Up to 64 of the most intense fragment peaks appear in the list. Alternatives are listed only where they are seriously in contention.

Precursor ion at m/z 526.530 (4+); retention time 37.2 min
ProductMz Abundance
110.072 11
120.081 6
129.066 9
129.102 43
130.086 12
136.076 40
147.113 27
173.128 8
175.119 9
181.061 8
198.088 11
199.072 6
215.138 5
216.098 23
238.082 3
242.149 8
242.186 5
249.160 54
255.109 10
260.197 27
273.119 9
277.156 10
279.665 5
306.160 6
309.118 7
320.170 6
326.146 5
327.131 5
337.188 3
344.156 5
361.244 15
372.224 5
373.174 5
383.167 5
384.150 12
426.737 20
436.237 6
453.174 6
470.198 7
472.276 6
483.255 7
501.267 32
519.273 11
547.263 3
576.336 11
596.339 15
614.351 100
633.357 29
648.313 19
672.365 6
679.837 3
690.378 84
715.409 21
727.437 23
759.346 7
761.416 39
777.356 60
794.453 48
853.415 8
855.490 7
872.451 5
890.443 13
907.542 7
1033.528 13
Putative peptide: KTAAELLQSQGSQAGGSQTLK (0.99)
Modifications: none; Elemental formula: C87H151N27O33; Bond coverage: 13 of 20; Species: Homo sapiens; Observed mass: 2102.091 Da
Peak identities: 147.113 y1, 260.197 y2, 361.244 y3, 576.336 y5, 633.357 y6, 690.378 y7, 761.416 y8, 1033.528 y11, 372.224 b4, 501.267 b5, 614.351 b6, 727.437 b7, 855.490 b8, 129.102 y1-H2O, 130.086 y1-NH3, 242.186 y2-H2O, 472.276 y4-NH3, 279.665 y5-H2O++, 672.365 y7-H2O, 872.451 y9-NH3, 436.237 y9-H2O++, 679.837 y14-H2O++, 483.255 b5-H2O, 596.339 b6-H2O, 129.066 internal-AG, 198.088 internal-QS-H2O, 215.138 internal-TL, 216.098 internal-QS, 242.149 internal-LQ, 255.109 internal-SQG-H2O, 273.119 internal-SQG, 326.146 internal-QSQ-H2O, 344.156 internal-QSQ, 373.174 internal-TAAE

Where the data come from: Sample from Homo sapiens. Enzymatic digestion was performed using trypsin. For these spectra the fragmentation method was HCD.